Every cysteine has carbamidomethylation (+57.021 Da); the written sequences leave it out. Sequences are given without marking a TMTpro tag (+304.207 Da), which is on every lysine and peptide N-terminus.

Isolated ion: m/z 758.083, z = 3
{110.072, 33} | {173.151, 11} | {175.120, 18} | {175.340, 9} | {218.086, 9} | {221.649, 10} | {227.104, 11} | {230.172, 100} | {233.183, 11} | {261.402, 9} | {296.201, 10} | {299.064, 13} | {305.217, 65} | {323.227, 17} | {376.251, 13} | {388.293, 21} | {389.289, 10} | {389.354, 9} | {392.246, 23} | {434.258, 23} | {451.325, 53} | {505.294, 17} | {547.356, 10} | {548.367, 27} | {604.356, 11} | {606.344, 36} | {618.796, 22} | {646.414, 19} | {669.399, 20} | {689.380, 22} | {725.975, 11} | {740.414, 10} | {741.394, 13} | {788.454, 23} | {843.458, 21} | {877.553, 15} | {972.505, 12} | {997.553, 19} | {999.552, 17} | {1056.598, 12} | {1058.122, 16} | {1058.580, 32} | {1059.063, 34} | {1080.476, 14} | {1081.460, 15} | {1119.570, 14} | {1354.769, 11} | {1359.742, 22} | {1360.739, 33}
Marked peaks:
y1: 451.325
y3: 669.399
y5: 843.458
y6: 972.505
y7: 1119.570
b1: 392.246
b3: 606.344
cleaved tag: 305.217
Peptide candidates: {"SVDKDFESSSMK": "99%"}
Elemental formula: C80[13C]21H165N17[15N]6O32S
Monoisotopic mass: 2271.2238 Da
Intensity explained: 24%
Backbone bonds with an ion: 7 of 11
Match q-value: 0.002
From protein: E3 ubiquitin-protein ligase RBBP6 (Rbbp6, P97868)
Species: Mus musculus
Residues the ladder does not order: V2-D3, K4-D5, S10-M11

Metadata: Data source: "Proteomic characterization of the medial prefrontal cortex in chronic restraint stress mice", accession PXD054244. Source species: Mus musculus. The sample: material: medial prefrontal cortex. Proteins were proteolysed with trypsin. The mass spectrometer was Orbitrap Fusion Lumos.